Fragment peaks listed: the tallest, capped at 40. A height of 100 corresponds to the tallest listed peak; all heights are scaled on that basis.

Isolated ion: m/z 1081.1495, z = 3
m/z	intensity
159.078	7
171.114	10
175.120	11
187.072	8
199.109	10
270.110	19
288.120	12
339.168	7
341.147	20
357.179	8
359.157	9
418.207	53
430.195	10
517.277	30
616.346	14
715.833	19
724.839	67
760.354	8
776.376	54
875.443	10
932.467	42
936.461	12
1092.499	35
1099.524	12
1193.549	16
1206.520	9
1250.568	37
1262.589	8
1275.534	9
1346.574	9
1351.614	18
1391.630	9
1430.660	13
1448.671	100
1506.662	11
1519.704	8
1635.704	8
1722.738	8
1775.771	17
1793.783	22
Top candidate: DATAAGVNVHYYEDESAPTGTC(+57.02)GVC(+57.02)VVGGER
Reliability: 99%
Competing matches: none
Molecular formula: C134H205N39O51S2; Calculated monoisotopic mass: 3240.4088 Da; Share of listed intensity explained: 96%; Cleavages seen: 23 of 30
Peaks accounted for: 159.08 is a2; 171.11 is int. PT-CO; 175.12 is y1; 187.07 is b2; 199.11 is int. PT; 270.11 is b3-H2O; 288.12 is b3; 341.15 is b4-H2O; 357.18 is int. SAPT; 359.16 is b4; 418.21 is y4; 430.20 is b5; 517.28 is y5; 616.35 is y6; 715.83 is y14-H2O^2; 724.84 is y14^2; 760.35 is y15^2; 776.38 is y7; 875.44 is y8; 932.47 is y9; 936.46 is b10; 1092.50 is y10; 1099.52 is b11; 1193.55 is y11; 1250.57 is y12; 1262.59 is b12; 1351.61 is y13; 1391.63 is b13; 1430.66 is y14-H2O; 1448.67 is y14; 1506.66 is b14; 1519.70 is y15; 1635.70 is b15; 1722.74 is b16; 1775.77 is b17-H2O; 1793.78 is b17

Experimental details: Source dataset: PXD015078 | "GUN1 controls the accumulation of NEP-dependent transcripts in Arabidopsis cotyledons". Derived from Arabidopsis thaliana. Sample conditions: strain: Col-0; genotype: wild type; material: seedlings (cotyledons); treatment: lincomycin; time: 6 days after sowing; extract: soluble protein fraction. The enzyme used for digestion was trypsin. Instrument | Q Exactive.